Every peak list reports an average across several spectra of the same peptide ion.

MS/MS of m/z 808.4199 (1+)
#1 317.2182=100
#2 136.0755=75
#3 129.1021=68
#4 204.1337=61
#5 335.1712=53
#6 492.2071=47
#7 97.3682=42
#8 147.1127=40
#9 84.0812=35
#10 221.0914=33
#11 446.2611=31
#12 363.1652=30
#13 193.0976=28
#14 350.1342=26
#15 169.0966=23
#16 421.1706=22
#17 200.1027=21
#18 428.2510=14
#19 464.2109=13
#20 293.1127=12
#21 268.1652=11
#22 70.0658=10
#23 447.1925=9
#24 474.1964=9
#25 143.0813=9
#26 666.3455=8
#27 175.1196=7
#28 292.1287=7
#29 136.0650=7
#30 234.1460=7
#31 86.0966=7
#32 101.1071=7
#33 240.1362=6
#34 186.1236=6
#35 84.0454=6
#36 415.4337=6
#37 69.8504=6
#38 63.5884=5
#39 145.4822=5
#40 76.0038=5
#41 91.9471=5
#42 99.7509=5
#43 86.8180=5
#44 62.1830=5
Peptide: AAGYELGK (0.99)
PTMs: none | Formula: C36H57N9O12 | Matched intensity: 82% | Cleavages seen: 6 of 7 | From protein: Enolase (eno, P0A6P9) | Protein positions: 232-239
Peak identities: immonium E-H2O 84.0454 | immonium K-NH3 84.0812 | immonium L/I 86.0966 | immonium K 101.1071 | y1-H2O 129.1021 | immonium Y 136.0755 | b2 143.0813 | y1 147.1127 | y2-H2O 186.1236 | GY-CO internal 193.0976 | b3 200.1027 | y2 204.1337 | GY internal 221.0914 | AGY internal 292.1287 | YE internal 293.1127 | y3 317.2182 | a4 335.1712 | GYE internal 350.1342 | b4 363.1652 | AGYE internal 421.1706 | y4-H2O 428.2510 | y4 446.2611 | a5 464.2109 | b5-H2O 474.1964 | b5 492.2071 | y6 666.3455

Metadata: The sample derives from Escherichia coli. For these spectra the fragmentation method was HCD.